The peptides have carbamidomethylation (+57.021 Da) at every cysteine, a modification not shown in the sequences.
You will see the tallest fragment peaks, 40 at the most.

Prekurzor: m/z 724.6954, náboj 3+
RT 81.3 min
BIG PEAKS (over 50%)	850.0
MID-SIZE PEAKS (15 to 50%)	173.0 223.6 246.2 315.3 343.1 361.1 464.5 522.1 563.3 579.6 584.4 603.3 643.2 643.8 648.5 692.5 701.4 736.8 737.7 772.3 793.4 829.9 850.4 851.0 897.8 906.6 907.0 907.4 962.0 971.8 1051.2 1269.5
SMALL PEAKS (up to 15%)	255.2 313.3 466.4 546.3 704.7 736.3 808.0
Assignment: none found

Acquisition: Sampled organism(s): Mus musculus. Digestion of the proteins employed trypsin. Expect fragment mass errors of up to 0.5 m/z.